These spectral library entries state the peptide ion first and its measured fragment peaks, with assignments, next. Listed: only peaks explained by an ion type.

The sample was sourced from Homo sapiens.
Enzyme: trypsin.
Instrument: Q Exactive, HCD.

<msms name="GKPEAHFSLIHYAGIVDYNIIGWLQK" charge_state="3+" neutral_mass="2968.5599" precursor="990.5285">
<m_z>110.071 129.102 147.113 159.091 186.124 227.103 257.160 258.145 275.171 298.140 388.255 574.334 609.324 620.314 631.356 690.856 726.374 744.440 754.885 811.425 857.517 860.962 918.474 928.821 929.155 967.497 971.569 1057.025 1057.528 1080.582 1113.567 1134.629 1217.644 1249.657 1348.724 1392.731 1518.828 1589.866 1752.930</m_z>
<height>0.63 1.00 0.21 0.19 0.23 0.13 0.15 0.19 0.21 0.14 0.31 0.19 0.56 0.16 0.64 0.38 0.27 0.40 0.51 0.34 0.22 0.17 0.20 0.14 0.28 0.17 0.22 0.23 0.34 0.53 0.18 0.34 0.15 0.52 0.64 0.23 0.41 0.39 0.17</height>
<annotation>"H immonium" "y1-H2O+" "y1+" "W immonium" "b2+" "internal-PE" "y2-H2O+" "y2-NH3+" "y2+" "internal-PEA" "y3+" "y4+" "b11++" "b6+" "y5+" "b12++" "b13++" "y6+" "b14++" "b15++" "y7+" "b16++" "b17++" "y24+++" "y24+++ M+1" "b9+" "y8+" "b19++" "b19++ M+1" "b10+" "b20++" "y9+" "b11+" "y10+" "y11+" "y24++" "y13+" "y14+" "y15+"</annotation>
</msms>
Certainty: 99%

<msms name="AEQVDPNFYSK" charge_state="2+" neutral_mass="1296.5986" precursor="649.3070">
<m_z>101.071 102.055 129.102 130.086 136.075 147.113 173.092 201.087 212.103 216.134 234.145 240.098 258.109 329.145 343.161 359.171 378.189 397.208 474.199 522.233 540.261 544.276 609.262 658.318 737.366 738.348 755.371 870.398 969.466 1080.499 1097.526</m_z>
<height>0.36 0.10 0.20 0.07 0.07 0.14 0.35 0.33 0.14 0.06 0.25 0.09 0.08 0.30 0.05 0.12 0.09 0.17 0.07 0.05 0.18 0.11 0.05 0.07 0.04 0.05 1.00 0.38 0.22 0.12 0.07</height>
<annotation>"Q immonium" "E immonium" "y1-H2O+" "y1-NH3+" "Y immonium" "y1+" "a2+" "b2+" "internal-PN" "y2-H2O+" "y2+" "internal-EQ-H2O" "internal-EQ" "b3+" "internal-QVD" "internal-PNF" "y6++" "y3+" "internal-DPNF" "internal-PNFY" "y9-H2O++" "y4+" "internal-PNFYS" "y5+" "y6-H2O+" "y6-NH3+" "y6+" "y7+" "y8+" "y9-NH3+" "y9+"</annotation>
</msms>
Certainty: 99%

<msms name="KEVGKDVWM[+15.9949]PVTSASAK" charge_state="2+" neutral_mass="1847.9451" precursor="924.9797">
<m_z>129.102 147.113 240.134 305.182 357.213 463.250 542.331 564.298 639.345 657.356 746.878 756.425 760.420 796.409 843.458 892.979 915.975 942.505 1025.539 1029.536 1089.536 1093.533 1192.598 1243.631 1307.625 1492.744</m_z>
<height>0.29 0.09 0.07 0.08 0.09 0.09 0.12 0.14 0.12 0.07 0.07 0.11 0.35 0.13 0.10 1.00 0.09 0.10 0.12 0.13 0.12 0.15 0.07 0.10 0.09 0.08</height>
<annotation>"y1-H2O+" "y1+" "b2-H2O+" "y3+" "b3+" "y5+" "b5+" "y6+" "b6-H2O+" "b6+" "y14++" "b7+" "y8+" "y15++" "y9-CH4SO+" "p-CH4SO++" "p-H2O++" "b8+" "b9-CH4SO+" "y10-CH4SO+" "b9+" "y10+" "y11+" "y12-CH4SO+" "y12+" "y14+"</annotation>
</msms>
Certainty: 99%

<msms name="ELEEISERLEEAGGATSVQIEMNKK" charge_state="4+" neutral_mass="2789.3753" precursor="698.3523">
<m_z>102.055 129.066 129.102 130.086 147.113 215.139 225.123 231.097 241.082 243.134 259.092 275.208 354.165 372.176 389.251 436.736 437.230 483.208 495.275 520.291 538.791 589.315 649.333 653.344 681.855 717.373 726.366 762.417 764.060 781.896 807.075 850.094 850.424 872.464 873.451 890.475 968.465 986.480 989.544 1076.575 1089.045 1177.624 1362.700</m_z>
<height>0.49 0.09 0.25 0.07 0.12 1.00 0.38 0.08 0.32 0.28 0.51 0.07 0.37 0.12 0.11 0.07 0.08 0.27 0.11 0.22 0.14 0.23 0.41 0.13 0.24 0.15 0.39 0.55 0.17 0.07 0.09 0.07 0.15 0.08 0.33 0.63 0.14 0.11 0.27 0.43 0.08 0.27 0.08</height>
<annotation>"a1+" "internal-AG" "y1-H2O+" "y1-NH3+" "y1+" "a2+" "b2-H2O+" "internal-EE-CO" "internal-EE-H2O" "b2+" "internal-EE" "y2+" "b3-H2O+" "b3+" "y3+" "y7-H2O++" "y7-NH3++" "b4-H2O+" "y8++" "y4+" "y9++" "y10++" "y5+" "y12++" "y13++" "y14++" "y20+++" "y6+" "y21+++" "y15++" "y22+++" "y23+++" "y23+++ M+1" "y7-H2O+" "y7-NH3+" "y7+" "b8-H2O+" "b8+" "y8+" "y9+" "y20++" "y10+" "y13+"</annotation>
</msms>
Certainty: 99%